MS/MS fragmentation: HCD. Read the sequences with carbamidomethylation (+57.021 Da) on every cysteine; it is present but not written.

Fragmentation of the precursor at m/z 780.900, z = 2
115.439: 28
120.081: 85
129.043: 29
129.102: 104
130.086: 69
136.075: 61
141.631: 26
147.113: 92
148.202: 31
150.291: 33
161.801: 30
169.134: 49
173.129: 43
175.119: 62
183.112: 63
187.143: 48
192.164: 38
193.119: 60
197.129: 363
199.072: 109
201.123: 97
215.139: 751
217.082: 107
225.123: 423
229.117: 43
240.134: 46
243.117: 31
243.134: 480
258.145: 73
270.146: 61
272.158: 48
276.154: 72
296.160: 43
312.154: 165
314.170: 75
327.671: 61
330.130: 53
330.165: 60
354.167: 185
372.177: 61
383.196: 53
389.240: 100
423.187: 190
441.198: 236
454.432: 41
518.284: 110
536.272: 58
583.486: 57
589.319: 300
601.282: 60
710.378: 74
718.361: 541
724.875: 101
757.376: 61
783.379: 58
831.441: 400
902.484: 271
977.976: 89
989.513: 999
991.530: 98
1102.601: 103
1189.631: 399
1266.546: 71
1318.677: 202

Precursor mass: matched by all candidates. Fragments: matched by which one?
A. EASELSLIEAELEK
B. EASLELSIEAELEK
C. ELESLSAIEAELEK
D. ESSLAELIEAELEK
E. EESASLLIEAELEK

C fits best.

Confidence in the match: 99%
Identified fragments: 129.10: y1-H2O, 130.09: y1-NH3, 147.11: y1, 173.13: SL-CO internal, 183.11: SL-H2O internal, 199.07: ES-H2O internal, 201.12: SL internal, 215.14: a2, 217.08: ES internal, 225.12: b2-H2O, 243.13: b2, 258.15: y2-H2O, 272.16: LSA internal, 276.15: y2, 296.16: AIE-H2O internal, 312.15: LES-H2O internal, 314.17: AIE internal, 330.13: EAE internal, 330.17: LES internal, 354.17: b3-H2O, 372.18: b3, 389.24: y3, 441.20: b4-H2O, 518.28: y4, 589.32: y5, 718.36: y6, 831.44: y7, 902.48: y8, 989.51: y9, 1102.60: y10, 1189.63: y11, 1318.68: y12